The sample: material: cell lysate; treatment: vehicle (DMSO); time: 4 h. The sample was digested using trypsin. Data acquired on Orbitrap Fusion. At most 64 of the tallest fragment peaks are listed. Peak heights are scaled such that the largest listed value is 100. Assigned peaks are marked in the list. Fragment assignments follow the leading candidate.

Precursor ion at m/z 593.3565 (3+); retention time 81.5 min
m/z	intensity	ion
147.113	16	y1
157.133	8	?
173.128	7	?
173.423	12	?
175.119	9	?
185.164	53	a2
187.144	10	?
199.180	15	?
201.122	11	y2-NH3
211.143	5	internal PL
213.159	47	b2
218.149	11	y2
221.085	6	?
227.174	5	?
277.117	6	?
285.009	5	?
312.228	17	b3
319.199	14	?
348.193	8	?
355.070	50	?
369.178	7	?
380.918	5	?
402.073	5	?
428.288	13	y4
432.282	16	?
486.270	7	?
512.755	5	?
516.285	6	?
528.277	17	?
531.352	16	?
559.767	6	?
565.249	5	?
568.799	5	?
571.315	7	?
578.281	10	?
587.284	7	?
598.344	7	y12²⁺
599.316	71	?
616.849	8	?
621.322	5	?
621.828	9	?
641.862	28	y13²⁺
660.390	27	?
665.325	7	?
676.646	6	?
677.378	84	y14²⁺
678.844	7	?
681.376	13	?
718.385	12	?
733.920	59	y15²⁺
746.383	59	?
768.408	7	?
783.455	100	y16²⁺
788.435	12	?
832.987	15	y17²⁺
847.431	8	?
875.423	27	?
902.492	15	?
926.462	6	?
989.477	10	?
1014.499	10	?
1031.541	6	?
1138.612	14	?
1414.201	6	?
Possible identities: {"IVVLASGRPTAGVEPLAK": "confident"}
Mods: none; Molecular formula: C80H140N22O23; Calculated monoisotopic mass: 1777.0462 Da; Mass error: +0.8 ppm; Matched intensity: 43%; Backbone bonds with an ion: 9 of 17; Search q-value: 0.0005; Precursor neutral mass: 1777.048 Da; Stretches of unproven order: G7-E14, P15-L16
Likely interfering peptide: RLEEAFENQEVLTAK (3+, m/z 592.98): y3 319.20, y4 432.28, b4 528.28, y5 531.35, b5 599.32, y6 660.39, b6 746.38, b7 875.42, y8 902.49, y9 1031.54